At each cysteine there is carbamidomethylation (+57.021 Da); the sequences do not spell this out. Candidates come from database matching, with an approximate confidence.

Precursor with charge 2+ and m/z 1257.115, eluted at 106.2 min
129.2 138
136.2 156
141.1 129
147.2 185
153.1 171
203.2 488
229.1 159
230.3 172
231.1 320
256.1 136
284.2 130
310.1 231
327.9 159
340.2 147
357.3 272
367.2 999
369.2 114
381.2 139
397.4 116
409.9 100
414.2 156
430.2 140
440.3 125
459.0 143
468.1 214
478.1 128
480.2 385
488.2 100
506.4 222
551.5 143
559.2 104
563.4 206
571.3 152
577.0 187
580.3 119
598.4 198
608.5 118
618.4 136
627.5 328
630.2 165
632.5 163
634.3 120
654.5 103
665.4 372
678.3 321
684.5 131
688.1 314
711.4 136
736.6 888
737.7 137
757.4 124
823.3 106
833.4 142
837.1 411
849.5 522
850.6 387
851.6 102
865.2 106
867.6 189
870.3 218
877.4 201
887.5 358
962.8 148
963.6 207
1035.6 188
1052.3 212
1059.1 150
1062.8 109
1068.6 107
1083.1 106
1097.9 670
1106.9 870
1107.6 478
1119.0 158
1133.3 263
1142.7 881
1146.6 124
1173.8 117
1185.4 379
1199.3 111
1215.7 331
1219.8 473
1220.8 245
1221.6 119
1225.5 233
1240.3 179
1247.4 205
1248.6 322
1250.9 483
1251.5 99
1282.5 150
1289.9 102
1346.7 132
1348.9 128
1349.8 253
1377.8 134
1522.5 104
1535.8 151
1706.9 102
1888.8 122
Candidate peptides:
1. VMAPMGGYGDWEGTVLLANALGYK, 99%
Calculated mass: 2512.2131 Da
Explained intensity: 31%
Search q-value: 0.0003
Measured neutral mass: 2512.215 Da
Assignments:
147.2	y1
310.1	y2
367.2	y3
480.2	y4
551.5	y5
665.4	y6
736.6	y7
849.5	y8
1219.8	y12
1348.9	y13
1706.9	y16
1106.9	y21^2
231.1	b2
129.2	y1-H2O
284.2	b3-H2O
381.2	b4-H2O
203.2	a2
559.2	a6
136.2	Y immonium
737.7	y7+i
1220.8	y12+i

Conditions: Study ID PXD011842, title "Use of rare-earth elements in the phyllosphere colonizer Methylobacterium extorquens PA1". Biological source: Methylorubrum extorquens PA1. Digestion protease: trypsin. Fragmentation by HCD; spectra measured on Orbitrap Fusion. The fragment scans are low resolution (about ±0.5 m/z).